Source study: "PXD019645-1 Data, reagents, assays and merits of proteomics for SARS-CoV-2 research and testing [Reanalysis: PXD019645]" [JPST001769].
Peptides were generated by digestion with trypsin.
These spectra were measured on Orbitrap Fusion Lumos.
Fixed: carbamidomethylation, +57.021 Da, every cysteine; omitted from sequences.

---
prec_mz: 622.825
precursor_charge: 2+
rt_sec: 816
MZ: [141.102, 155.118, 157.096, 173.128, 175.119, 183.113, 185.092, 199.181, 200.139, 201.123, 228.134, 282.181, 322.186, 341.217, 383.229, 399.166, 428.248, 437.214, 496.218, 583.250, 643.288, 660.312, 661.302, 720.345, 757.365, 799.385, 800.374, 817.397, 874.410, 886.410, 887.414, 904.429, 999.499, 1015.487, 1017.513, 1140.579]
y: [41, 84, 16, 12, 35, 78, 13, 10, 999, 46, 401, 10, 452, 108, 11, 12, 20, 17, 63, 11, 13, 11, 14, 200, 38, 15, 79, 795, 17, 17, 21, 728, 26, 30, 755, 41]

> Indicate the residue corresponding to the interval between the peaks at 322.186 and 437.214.
The step is 115.028; aspartate (D) has residue mass 115.027 and matches it.

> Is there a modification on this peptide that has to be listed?
Modifications to report: none.

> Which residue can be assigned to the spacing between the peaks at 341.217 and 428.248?
That is a gap of 87.031, so it matches serine (S) (residue mass 87.032).

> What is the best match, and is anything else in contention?
  NIISPPWDFR - very high, 99%

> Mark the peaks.
200.139 a2; 817.397 y6; 1017.513 y8; 904.429 y7; 322.186 y2; 228.134 b2; 720.345 y5; 341.217 b3; 800.374 y6-NH3; 183.113 internal IS-H2O; 496.218 internal PPWD; 201.123 internal IS; 175.119 y1; 999.499 y8-H2O; 428.248 b4; 437.214 y3; 886.410 y7-H2O; 157.096 internal SP-CO; 799.385 y6-H2O; 185.092 internal SP; 643.288 internal PPWDF; 399.166 internal PWD; 173.128 internal IS-CO

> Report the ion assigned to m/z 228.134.
m/z 228.134, ion b2, the first 2 residues (NI), charge 1+.

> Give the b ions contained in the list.
b2, b3 and b4.